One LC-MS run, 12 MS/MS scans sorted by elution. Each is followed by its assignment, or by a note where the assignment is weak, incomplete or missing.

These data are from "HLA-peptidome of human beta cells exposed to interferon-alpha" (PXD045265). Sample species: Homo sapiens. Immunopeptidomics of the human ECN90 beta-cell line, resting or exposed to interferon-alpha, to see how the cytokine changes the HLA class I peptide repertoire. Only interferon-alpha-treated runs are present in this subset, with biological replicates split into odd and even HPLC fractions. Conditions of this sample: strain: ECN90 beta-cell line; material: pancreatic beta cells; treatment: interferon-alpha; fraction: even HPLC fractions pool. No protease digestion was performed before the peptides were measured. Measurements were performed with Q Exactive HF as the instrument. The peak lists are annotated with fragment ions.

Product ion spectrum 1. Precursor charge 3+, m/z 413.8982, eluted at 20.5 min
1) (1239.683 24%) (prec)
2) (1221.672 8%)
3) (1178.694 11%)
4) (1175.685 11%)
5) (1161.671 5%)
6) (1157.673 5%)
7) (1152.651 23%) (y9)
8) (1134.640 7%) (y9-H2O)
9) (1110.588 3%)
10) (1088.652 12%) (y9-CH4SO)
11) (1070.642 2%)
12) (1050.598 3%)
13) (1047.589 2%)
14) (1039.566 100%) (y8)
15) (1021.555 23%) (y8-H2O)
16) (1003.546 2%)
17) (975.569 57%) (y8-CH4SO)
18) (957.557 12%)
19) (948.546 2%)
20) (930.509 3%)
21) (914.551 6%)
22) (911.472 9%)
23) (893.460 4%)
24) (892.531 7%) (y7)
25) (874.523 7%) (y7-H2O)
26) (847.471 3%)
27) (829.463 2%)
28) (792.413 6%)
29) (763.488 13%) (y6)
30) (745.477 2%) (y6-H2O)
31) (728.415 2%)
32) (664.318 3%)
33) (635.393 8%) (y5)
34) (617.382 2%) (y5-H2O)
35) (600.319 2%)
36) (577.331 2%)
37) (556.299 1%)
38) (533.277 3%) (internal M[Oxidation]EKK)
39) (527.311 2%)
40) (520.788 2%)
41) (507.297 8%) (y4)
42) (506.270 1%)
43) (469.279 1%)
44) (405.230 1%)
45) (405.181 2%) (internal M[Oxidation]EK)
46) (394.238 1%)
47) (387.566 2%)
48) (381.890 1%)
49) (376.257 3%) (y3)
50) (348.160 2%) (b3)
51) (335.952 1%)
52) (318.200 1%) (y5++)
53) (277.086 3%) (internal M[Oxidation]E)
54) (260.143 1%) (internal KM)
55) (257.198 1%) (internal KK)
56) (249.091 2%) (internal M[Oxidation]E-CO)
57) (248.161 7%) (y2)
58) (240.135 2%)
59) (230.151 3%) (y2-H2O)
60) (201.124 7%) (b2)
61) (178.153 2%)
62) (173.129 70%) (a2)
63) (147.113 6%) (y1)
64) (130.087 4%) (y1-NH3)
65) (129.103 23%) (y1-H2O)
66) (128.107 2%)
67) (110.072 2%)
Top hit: SIM[Oxidation]EKKMKTK
Posterior probability: 99%
Protein match: Interferon-induced helicase C domain-containing protein 1 (IFIH1, Q9BYX4); Taxon: Homo sapiens; Measured neutral mass: 1238.673 Da

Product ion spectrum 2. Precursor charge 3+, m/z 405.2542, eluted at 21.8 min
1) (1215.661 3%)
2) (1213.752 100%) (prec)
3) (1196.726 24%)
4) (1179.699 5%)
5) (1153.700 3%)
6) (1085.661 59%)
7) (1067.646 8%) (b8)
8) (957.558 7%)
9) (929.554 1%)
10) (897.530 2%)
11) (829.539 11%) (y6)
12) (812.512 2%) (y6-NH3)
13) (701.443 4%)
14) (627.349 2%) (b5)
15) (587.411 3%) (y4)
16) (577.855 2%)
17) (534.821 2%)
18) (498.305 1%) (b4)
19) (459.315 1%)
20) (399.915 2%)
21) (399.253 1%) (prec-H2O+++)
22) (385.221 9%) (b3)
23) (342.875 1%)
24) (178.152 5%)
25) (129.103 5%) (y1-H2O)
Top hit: RLDIERRKK
Posterior probability: 90%
Protein match: Thyroid hormone receptor-associated protein 3 (THRAP3, Q9Y2W1); Taxon: Homo sapiens; Measured neutral mass: 1212.741 Da

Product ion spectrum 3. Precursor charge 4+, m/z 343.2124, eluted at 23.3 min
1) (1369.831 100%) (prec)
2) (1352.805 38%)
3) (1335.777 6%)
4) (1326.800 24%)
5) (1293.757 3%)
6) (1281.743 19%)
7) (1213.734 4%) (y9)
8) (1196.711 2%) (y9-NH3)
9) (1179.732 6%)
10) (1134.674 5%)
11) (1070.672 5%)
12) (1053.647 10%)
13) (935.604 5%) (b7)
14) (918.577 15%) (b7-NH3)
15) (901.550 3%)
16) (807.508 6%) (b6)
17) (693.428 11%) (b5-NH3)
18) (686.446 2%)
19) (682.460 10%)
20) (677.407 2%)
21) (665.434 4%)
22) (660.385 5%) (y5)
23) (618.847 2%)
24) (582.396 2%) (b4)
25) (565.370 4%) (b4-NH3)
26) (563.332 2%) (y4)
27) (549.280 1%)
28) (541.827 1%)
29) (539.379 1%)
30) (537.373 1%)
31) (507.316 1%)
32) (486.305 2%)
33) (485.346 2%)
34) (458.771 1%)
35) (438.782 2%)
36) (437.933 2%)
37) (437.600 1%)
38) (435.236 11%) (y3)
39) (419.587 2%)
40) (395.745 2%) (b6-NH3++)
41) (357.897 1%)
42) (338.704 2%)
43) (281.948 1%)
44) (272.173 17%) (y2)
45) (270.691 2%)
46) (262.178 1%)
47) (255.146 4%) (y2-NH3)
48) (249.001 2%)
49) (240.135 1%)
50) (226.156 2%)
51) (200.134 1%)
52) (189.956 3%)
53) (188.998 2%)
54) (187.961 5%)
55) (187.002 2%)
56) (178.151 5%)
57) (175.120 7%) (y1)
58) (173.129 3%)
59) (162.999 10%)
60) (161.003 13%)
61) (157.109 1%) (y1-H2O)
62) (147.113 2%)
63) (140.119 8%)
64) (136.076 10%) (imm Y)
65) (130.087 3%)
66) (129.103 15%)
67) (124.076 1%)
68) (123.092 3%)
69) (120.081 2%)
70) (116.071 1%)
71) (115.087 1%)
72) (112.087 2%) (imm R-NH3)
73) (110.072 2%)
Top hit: RLRRQPKYPR
Posterior probability: 99%
Protein match: Large ribosomal subunit protein uL23 (RPL23A, P62750); Taxon: Homo sapiens; Measured neutral mass: 1368.820 Da

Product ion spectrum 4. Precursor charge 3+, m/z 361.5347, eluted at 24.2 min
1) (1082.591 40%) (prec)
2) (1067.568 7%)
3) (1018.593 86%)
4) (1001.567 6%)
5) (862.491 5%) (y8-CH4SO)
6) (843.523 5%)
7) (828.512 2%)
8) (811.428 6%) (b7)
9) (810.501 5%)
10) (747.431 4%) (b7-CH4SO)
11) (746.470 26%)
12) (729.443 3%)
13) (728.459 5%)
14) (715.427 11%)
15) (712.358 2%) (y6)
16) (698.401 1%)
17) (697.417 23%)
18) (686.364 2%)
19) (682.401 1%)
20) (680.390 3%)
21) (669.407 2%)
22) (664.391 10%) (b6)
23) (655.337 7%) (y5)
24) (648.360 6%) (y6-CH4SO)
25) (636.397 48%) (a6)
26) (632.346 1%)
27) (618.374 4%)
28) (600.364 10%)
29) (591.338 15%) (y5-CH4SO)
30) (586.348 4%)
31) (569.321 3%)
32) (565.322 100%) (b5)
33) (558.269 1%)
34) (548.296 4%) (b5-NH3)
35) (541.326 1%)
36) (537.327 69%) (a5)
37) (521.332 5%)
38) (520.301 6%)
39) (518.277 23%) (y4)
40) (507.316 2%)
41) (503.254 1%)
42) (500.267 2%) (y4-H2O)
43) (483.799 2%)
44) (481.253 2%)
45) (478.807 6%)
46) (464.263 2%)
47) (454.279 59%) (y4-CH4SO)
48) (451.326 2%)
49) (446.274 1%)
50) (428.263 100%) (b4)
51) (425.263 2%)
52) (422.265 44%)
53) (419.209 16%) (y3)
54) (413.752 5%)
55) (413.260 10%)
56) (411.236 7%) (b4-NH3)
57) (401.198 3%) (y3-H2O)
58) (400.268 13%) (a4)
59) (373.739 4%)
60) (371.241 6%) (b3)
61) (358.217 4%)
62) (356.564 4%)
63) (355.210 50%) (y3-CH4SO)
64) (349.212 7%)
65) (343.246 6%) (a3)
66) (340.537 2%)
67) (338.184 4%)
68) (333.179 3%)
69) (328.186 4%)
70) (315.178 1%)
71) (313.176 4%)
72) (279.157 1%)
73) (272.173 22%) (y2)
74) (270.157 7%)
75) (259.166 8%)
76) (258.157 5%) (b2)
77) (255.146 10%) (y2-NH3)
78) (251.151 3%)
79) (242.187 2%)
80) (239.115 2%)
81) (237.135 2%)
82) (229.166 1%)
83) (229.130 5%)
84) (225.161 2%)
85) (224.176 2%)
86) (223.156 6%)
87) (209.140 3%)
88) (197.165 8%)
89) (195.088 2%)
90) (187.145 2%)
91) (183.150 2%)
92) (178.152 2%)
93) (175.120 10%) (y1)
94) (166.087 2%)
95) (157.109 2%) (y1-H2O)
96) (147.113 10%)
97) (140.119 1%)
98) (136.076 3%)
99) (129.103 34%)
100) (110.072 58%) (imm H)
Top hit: RTLGHVM[Oxidation]PR
Posterior probability: 99%
Protein match: 5'-3' exoribonuclease 2 (XRN2, Q9H0D6); Taxon: Homo sapiens; Measured neutral mass: 1081.582 Da

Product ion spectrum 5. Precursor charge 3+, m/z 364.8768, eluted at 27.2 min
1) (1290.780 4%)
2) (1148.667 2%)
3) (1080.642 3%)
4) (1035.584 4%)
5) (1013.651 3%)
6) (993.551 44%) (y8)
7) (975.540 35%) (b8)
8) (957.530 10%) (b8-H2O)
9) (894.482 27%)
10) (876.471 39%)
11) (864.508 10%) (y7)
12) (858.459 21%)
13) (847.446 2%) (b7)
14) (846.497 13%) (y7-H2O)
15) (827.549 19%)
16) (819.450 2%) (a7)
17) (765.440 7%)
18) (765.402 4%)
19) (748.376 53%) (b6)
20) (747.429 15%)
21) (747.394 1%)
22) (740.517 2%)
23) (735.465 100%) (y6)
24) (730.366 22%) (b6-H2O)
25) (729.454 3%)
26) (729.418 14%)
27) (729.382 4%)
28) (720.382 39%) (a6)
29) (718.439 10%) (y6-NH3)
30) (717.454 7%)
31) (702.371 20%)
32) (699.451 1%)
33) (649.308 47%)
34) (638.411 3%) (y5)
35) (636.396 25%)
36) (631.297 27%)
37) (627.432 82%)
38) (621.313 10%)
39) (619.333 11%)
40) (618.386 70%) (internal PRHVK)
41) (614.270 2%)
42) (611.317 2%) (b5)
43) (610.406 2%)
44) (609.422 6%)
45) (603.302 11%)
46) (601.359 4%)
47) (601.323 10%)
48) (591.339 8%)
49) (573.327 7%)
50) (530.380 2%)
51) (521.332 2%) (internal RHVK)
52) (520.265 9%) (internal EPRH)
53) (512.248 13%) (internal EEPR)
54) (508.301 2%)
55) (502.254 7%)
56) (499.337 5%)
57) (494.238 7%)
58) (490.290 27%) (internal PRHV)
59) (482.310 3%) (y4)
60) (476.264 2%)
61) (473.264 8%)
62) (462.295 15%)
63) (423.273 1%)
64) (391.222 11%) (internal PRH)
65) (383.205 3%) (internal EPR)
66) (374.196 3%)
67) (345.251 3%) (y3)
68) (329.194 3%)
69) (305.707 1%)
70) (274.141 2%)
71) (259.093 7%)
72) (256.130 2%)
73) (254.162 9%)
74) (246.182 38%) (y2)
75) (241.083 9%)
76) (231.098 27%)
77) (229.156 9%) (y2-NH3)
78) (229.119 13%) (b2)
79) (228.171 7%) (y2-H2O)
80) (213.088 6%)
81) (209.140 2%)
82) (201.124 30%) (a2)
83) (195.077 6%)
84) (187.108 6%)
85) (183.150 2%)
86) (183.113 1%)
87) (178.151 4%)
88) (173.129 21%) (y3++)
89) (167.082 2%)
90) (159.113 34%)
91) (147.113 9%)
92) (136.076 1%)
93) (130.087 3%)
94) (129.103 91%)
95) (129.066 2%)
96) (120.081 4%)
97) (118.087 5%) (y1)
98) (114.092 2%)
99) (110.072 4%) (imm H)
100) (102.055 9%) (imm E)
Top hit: VEEPRHVKV
Posterior probability: 99%
Protein match: Disks large homolog 5 (DLG5, Q8TDM6); Taxon: Homo sapiens; Measured neutral mass: 1091.609 Da

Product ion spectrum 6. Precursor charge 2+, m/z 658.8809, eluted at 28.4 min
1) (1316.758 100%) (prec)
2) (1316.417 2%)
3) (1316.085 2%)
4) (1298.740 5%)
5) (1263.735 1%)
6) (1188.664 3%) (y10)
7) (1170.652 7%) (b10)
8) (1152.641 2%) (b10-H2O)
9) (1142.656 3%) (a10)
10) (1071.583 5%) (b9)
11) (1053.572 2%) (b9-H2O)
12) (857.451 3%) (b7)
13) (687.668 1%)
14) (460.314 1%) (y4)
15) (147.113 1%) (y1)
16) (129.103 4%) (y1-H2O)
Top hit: KLQERSDLTVK
Posterior probability: 90%
Protein match: Serine palmitoyltransferase 1 (SPTLC1, O15269); Taxon: Homo sapiens; Measured neutral mass: 1315.747 Da

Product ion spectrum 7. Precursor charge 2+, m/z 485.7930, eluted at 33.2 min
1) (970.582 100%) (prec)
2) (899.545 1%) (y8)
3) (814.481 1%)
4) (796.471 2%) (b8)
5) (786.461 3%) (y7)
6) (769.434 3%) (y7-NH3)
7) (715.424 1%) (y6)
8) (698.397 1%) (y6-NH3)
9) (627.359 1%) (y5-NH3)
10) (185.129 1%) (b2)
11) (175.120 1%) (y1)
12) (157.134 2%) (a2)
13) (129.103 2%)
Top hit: ALAAALRER
Posterior probability: 80%
Close rivals: ALAAALERR 10%
Measured neutral mass: 969.571 Da

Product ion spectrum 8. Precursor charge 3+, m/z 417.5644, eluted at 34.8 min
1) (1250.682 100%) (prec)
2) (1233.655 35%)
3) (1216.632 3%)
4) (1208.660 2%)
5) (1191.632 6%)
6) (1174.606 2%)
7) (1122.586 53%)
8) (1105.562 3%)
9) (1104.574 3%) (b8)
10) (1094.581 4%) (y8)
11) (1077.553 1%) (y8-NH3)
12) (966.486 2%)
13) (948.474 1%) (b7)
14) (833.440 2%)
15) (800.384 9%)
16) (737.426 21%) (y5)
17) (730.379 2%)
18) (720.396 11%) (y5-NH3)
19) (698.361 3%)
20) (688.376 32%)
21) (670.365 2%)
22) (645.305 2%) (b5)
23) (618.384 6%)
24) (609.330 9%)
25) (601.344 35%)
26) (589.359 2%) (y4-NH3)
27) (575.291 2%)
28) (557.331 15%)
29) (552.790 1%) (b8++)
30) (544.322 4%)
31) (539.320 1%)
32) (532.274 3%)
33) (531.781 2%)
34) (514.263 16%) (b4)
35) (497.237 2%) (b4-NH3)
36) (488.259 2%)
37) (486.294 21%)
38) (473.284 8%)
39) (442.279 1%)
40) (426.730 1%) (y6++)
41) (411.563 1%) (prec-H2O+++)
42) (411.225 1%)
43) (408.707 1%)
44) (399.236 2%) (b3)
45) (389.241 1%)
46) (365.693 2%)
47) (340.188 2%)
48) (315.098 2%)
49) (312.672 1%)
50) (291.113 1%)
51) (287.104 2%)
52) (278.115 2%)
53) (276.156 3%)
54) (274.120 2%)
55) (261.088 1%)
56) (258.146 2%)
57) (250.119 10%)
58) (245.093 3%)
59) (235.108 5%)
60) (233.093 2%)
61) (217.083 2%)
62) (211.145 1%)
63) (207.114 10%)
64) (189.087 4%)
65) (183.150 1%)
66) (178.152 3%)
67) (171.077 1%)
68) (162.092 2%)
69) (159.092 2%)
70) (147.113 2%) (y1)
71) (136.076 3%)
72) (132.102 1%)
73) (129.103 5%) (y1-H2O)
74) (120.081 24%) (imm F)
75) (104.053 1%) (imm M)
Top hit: RLEDMFRRK
Posterior probability: 99%
Protein match: ATP-dependent RNA helicase DDX55 (DDX55, Q8NHQ9); Taxon: Homo sapiens; Measured neutral mass: 1249.671 Da

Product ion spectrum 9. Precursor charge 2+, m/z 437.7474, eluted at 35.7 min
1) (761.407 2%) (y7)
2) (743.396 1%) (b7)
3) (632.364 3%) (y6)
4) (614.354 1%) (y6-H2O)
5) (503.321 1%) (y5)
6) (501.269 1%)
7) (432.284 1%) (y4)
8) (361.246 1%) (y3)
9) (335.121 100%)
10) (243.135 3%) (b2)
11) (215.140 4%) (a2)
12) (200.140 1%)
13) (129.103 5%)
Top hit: LEEAAKTI
Posterior probability: 90%
Protein match: Desmoplakin (DSP, P15924); Taxon: Homo sapiens; Measured neutral mass: 873.480 Da

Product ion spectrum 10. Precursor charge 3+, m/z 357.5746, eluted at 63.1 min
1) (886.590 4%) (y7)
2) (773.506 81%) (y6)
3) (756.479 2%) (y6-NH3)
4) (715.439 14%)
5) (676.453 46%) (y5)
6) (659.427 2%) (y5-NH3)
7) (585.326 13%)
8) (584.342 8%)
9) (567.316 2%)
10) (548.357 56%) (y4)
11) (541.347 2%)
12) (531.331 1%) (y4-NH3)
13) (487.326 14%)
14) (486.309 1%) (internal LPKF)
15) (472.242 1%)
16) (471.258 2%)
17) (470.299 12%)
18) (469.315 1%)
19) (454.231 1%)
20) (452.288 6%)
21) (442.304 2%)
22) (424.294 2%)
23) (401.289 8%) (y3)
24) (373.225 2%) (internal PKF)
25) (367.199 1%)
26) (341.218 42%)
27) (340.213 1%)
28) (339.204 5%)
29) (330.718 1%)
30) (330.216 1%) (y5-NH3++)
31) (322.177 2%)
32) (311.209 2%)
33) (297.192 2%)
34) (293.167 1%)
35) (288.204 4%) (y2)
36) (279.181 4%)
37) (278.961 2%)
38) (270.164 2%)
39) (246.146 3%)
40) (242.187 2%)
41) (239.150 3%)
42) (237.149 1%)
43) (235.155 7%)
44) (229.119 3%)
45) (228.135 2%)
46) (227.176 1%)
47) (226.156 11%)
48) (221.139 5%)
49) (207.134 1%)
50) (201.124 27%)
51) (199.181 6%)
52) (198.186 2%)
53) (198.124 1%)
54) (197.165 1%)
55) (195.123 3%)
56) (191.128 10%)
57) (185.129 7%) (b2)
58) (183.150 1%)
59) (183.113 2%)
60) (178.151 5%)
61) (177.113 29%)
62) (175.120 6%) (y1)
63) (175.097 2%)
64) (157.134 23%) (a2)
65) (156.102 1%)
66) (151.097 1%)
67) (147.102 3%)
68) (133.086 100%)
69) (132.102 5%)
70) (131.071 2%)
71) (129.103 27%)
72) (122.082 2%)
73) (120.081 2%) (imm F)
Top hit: ALLPKFLLR
Posterior probability: 99%
Protein match: Vacuolar protein sorting-associated protein 26C (VPS26C, O14972); Taxon: Homo sapiens; Measured neutral mass: 1069.702 Da

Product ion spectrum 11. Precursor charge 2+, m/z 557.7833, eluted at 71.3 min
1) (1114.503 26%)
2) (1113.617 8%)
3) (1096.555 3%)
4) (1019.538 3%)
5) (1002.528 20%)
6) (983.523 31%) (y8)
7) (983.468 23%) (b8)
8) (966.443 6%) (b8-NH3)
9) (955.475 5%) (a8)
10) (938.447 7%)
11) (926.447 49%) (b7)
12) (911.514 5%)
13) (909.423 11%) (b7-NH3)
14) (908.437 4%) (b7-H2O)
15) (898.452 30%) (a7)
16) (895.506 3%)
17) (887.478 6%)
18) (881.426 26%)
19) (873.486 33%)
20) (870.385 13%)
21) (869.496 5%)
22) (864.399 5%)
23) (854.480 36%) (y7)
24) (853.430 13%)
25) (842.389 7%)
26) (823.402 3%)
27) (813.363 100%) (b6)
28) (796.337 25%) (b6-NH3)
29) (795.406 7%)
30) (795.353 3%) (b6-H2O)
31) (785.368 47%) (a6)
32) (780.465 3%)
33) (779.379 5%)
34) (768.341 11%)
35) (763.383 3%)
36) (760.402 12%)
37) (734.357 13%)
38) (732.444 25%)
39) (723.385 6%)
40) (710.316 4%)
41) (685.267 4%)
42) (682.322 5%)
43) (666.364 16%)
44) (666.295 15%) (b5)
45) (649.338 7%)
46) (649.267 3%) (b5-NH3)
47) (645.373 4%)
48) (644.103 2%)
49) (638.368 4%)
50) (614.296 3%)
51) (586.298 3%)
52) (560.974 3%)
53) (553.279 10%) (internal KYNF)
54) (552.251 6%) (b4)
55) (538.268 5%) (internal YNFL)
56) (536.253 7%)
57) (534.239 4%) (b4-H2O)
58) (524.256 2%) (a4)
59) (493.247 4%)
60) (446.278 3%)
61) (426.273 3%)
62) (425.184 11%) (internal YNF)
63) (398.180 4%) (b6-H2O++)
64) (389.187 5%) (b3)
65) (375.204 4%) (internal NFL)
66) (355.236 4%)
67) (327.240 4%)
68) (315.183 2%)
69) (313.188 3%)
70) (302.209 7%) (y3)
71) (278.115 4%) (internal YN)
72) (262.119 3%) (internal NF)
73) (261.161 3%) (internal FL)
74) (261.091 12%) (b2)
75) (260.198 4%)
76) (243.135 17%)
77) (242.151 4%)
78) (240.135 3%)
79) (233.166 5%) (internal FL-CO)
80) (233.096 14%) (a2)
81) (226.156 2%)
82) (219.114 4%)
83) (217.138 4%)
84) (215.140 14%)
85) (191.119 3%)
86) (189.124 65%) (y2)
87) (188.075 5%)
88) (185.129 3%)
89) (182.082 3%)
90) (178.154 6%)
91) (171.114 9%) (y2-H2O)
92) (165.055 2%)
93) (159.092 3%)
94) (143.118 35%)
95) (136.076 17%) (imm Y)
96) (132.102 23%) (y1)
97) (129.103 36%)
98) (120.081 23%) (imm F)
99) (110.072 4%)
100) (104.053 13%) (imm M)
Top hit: MEKYNFLGI
Posterior probability: 99%
Measured neutral mass: 1113.552 Da

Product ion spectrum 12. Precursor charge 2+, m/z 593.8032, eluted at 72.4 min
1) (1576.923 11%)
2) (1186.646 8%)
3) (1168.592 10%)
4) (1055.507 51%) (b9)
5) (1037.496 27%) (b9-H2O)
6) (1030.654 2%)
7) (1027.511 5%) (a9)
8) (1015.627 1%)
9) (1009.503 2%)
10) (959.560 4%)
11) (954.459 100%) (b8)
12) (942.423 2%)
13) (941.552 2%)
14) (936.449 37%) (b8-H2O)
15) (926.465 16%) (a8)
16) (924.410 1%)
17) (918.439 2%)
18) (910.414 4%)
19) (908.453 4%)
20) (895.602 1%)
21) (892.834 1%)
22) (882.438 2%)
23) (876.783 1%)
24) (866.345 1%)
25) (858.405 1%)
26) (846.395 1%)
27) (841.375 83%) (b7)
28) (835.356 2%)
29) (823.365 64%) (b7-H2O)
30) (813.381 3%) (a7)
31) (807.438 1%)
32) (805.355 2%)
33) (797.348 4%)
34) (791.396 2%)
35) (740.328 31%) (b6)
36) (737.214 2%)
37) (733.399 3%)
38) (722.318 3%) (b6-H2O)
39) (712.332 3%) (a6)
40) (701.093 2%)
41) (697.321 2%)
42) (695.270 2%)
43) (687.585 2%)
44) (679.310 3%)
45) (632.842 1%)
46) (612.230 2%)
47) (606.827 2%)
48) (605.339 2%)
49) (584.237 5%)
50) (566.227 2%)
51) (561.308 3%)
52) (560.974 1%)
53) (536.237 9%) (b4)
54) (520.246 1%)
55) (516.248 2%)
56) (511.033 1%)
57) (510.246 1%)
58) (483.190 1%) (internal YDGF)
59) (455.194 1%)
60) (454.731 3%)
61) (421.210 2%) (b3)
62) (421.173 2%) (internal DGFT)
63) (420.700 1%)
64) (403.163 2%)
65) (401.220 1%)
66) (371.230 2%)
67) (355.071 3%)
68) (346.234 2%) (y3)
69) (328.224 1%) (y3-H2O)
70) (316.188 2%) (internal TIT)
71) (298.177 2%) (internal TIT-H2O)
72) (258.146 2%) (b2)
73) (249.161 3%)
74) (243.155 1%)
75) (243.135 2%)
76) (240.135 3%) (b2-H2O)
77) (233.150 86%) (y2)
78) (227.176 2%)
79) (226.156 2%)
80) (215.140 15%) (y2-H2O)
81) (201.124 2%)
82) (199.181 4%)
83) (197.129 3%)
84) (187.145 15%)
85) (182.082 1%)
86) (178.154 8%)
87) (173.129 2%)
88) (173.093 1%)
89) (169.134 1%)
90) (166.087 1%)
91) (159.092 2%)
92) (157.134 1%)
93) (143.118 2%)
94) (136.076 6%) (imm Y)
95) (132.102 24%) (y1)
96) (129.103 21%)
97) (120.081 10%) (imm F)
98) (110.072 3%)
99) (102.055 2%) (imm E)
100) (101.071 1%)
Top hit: KEYDGFTITI
Posterior probability: 99%
Protein match: Tetratricopeptide repeat protein 13 (TTC13, Q8NBP0); Taxon: Homo sapiens; Measured neutral mass: 1185.592 Da